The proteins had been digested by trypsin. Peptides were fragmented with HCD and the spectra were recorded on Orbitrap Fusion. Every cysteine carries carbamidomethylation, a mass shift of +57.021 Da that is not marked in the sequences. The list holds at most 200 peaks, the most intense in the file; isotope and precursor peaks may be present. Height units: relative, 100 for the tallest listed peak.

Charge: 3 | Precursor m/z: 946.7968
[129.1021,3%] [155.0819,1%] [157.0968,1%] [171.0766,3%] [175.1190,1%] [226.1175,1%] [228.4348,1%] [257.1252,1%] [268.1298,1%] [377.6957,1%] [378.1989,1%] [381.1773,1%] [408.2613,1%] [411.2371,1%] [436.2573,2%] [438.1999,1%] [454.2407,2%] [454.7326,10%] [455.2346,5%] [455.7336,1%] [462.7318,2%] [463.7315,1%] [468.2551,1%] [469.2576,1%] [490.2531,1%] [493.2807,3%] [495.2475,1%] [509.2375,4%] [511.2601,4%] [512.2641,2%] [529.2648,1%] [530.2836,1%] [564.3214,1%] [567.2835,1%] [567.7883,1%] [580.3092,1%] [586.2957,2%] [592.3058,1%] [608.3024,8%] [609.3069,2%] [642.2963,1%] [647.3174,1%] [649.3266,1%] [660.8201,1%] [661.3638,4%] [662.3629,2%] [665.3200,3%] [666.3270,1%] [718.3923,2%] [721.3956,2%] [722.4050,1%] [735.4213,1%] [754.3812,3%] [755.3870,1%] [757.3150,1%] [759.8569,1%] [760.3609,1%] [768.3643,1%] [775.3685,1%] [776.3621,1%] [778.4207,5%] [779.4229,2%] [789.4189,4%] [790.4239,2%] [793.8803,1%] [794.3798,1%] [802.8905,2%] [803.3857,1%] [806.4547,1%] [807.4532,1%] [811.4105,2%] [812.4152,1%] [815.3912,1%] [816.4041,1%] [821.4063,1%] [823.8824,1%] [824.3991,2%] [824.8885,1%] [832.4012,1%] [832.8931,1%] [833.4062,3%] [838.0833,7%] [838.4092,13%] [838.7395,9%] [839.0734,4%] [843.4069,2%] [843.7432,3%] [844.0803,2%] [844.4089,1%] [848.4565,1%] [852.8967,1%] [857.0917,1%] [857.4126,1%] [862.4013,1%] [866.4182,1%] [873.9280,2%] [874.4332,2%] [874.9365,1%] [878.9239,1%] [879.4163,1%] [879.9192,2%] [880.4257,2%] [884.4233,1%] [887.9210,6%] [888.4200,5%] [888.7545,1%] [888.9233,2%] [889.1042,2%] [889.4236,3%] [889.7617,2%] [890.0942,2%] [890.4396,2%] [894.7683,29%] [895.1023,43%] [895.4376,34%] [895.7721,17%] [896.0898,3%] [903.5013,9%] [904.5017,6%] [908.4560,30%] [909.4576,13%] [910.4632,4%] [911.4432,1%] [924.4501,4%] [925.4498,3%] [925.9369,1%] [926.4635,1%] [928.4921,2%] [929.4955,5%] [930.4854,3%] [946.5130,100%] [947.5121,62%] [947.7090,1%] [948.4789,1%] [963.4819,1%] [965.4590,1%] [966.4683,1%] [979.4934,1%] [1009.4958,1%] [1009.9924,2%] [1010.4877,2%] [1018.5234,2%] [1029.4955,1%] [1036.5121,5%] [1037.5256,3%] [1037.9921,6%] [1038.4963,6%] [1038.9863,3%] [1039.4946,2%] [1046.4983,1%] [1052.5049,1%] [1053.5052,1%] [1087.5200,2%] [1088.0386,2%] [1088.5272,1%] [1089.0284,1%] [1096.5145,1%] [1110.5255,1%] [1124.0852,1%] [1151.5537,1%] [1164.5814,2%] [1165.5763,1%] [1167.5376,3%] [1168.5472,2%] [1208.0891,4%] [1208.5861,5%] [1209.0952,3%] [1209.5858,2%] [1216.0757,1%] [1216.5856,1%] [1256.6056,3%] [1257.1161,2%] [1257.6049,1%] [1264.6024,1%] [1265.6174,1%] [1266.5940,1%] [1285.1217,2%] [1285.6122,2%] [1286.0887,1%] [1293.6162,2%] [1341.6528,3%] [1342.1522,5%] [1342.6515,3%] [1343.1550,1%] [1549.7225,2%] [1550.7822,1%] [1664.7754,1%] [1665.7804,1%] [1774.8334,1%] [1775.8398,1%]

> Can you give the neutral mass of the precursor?
2837.369 Da = 3 × (m/z − 1.00728).

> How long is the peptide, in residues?
Peptide length = 33 residues.

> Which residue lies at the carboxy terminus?
Residue: arginine (R).

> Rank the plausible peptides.
GVP(ox)GPP(ox)GAVGPAGKDGEAGAQGAPGPAGPAGER
Assignment confidence: fairly high

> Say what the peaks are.
175.12 y1
529.26 y5
586.30 y6
754.38 y8
377.70 y8²⁺
811.41 y9
908.46 y10
454.73 y10²⁺
979.49 y11
490.25 y11²⁺
1036.51 y12
1164.58 y13
1549.72 y18
775.37 y18²⁺
1664.78 y19
832.89 y19²⁺
1009.50 y23²⁺
1037.99 y24²⁺
1087.52 y25²⁺
1151.55 y27²⁺
1208.09 y28²⁺
1256.61 y29²⁺
1285.12 y30²⁺
1341.65 y31²⁺
894.77 y31³⁺
157.10 b2
665.32 b8
821.41 b10
511.26 y5-H2O
890.44 y10-H2O
1018.52 y12-H2O
823.88 y19-H2O²⁺
1774.83 y20-H2O
887.92 y20-H2O²⁺
1029.50 y24-NH3²⁺
647.32 b8-H2O
793.88 b19-NH3²⁺
129.10 a2
226.12 int. GPA
257.13 int. GAQ
268.13 int. P(ox)GP
381.18 int. P(ox)GPP(ox)
438.20 int. P(ox)GPP(ox)G
509.24 int. P(ox)GPP(ox)GA
378.20 y8²⁺ iso1
455.23 y10²⁺ iso1
455.73 y10²⁺ iso2
512.26 y5-H2O iso1
666.33 b8 iso1
755.39 y8 iso1
794.38 b19-NH3²⁺ iso1
812.42 y9 iso1
888.42 y20-H2O²⁺ iso1
888.92 y20-H2O²⁺ iso2
889.42 y20-H2O²⁺ iso3
895.10 y31³⁺ iso1
895.44 y31³⁺ iso2
895.77 y31³⁺ iso3
909.46 y10 iso1
910.46 y10 iso2
1009.99 y23²⁺ iso1
1010.49 y23²⁺ iso2
1038.50 y24²⁺ iso1
1165.58 y13 iso1
1208.59 y28²⁺ iso1
1209.10 y28²⁺ iso2
1257.12 y29²⁺ iso1
1285.61 y30²⁺ iso1
1342.15 y31²⁺ iso1
1342.65 y31²⁺ iso2
1343.16 y31²⁺ iso3
1665.78 y19 iso1
1775.84 y20-H2O iso1